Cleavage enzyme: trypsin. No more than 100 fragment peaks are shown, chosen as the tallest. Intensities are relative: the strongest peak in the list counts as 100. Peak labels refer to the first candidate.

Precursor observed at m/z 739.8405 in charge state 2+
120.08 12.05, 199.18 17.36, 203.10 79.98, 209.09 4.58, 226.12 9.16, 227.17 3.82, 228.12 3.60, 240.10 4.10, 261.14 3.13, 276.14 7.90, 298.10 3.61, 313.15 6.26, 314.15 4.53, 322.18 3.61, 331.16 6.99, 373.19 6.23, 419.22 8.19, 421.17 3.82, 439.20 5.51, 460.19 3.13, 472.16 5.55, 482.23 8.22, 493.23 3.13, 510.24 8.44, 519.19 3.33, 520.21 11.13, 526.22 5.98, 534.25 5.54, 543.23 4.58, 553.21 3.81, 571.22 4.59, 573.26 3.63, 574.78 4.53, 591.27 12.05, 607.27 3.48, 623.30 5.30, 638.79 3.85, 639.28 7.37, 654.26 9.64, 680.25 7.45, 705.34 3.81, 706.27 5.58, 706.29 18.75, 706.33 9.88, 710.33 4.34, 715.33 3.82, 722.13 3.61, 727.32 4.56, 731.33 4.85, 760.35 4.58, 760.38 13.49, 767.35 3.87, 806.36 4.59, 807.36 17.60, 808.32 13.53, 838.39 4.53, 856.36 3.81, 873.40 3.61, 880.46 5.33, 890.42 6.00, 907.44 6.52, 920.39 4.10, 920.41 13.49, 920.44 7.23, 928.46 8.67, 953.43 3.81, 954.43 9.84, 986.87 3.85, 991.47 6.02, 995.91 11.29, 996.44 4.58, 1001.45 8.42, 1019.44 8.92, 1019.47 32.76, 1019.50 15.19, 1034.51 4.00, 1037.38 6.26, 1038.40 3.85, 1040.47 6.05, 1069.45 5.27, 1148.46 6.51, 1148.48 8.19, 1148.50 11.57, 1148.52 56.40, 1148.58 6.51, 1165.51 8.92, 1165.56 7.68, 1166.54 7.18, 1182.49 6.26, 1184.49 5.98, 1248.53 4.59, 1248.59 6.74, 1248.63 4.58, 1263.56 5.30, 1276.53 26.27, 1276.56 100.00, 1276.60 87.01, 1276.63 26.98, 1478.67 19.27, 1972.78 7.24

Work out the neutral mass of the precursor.
That works out to 1477.666 Da: (m/z − 1.00728) × 2.

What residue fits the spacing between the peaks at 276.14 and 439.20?
The residue mass of tyrosine (Y) is 163.06, which matches the gap of 163.06.

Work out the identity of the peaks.
203.10 y2 +PS | 331.16 y3 +Q | 856.36 y7 | 1040.47 y9 +AL | 276.14 b3 +GAF | 439.20 b4 +Y | 510.24 b5 +A | 760.38 b7 +LH | 920.41 b8 +C[+57.0215] | 1019.47 b9 +V | 1148.52 b10 +E | 1276.56 b11 +Q | 638.79 b11++ | 313.15 y3-H2O | 1001.45 b9-H2O | 1248.59 a11 | 731.33 parent-NH3++ | 1478.67 parent | 120.08 imm(F)

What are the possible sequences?
GAFYALHC[+57.0215]VEQPS, probability 0.99

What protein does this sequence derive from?
Multidrug resistance protein 2 (D915_007347, A0A4E0RJS6), residues 1248 to 1260.

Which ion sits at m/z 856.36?
What appears at m/z 856.36 is y7, namely the last 7 residues (HCVEQPS), charge 1+.

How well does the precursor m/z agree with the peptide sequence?
With a calculated m/z of 739.8403, the error comes to +0.3 ppm.